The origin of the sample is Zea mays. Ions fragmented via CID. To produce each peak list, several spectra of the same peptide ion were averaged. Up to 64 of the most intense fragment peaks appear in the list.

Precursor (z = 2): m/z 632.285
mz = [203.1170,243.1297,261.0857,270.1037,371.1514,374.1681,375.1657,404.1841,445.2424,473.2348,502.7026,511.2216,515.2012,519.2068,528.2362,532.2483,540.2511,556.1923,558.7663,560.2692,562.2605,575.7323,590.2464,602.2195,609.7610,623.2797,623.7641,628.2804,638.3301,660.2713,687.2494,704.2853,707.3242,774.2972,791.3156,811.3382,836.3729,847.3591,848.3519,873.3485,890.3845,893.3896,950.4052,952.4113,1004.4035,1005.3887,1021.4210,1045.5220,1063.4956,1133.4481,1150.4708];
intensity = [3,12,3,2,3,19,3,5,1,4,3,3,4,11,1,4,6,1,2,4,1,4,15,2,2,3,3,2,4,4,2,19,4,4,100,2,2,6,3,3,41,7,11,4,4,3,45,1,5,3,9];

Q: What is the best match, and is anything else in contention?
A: IEMVSNADNDR (prob. 0.99)

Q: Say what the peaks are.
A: 791.3156: y_7, 1021.4210: y_9, 890.3845: y_8, 704.2853: y_6, 374.1681: b_3, 590.2464: y_5, 243.1297: b_2, 519.2068: y_4, 1150.4708: y_10, 404.1841: y_3, 774.2972: y_7-NH3, 473.2348: b_4, 560.2692: b_5, 575.7323: y_10^2, 1004.4035: y_9-NH3, 261.0857: EM internal, 511.2216: y_9^2, 873.3485: y_8-NH3, 623.2797: p-H2O^2, 1133.4481: y_10-NH3, 623.7641: p-NH3^2, 502.7026: y_9-NH3^2, 375.1657: b_3 13C, 687.2494: y_6-NH3, 445.2424: a_4